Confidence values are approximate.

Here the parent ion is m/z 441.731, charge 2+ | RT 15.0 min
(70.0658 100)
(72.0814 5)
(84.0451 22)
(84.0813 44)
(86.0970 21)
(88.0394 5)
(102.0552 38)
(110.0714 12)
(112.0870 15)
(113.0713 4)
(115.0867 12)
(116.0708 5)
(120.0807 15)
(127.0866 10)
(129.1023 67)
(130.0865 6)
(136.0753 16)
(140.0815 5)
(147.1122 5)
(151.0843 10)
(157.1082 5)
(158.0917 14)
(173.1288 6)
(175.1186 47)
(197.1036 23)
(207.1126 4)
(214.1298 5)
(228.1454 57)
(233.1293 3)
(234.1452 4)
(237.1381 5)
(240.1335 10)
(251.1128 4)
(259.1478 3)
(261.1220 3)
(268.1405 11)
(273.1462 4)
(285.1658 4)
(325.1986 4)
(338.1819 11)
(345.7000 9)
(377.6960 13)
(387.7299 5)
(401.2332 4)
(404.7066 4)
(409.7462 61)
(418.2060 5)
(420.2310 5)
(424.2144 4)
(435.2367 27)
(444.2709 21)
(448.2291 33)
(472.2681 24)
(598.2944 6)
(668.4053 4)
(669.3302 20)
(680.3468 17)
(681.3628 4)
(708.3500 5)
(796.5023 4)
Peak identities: immonium P (70.0658), immonium R-NH3 (112.0870), immonium Y (136.0753), y1-H2O (157.1082), y1-NH3 (158.0917), y1 (175.1186), b2-NH3 (197.1036), b2 (214.1298), b3-NH3 (268.1405), b5++ (273.1462), b3 (285.1658), y2 (338.1819), y6-NH3++ (404.7066), y3-NH3 (418.2060), y3 (435.2367), b4 (448.2291), y4 (598.2944), y5 (669.3302), a6 (680.3468), b6 (708.3500)
Suggested sequence: GRAYPYR [almost certain]
PTMs: none; Formula: C40H59N13O10; Calculated monoisotopic mass: 881.4508 Da; Explained intensity: 41%; Bond coverage: 5 of 6; Source protein: Peptidase metallopeptidase domain-containing protein (DPMN_064345, A0A9D4CDF6); Position in protein: 371-377; Order not fixed by the main ion series: G1-R2

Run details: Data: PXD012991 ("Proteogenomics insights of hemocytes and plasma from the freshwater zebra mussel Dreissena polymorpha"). The sample comes from Dreissena polymorpha. Digestion of the proteins employed trypsin. Source instrument: Q Exactive.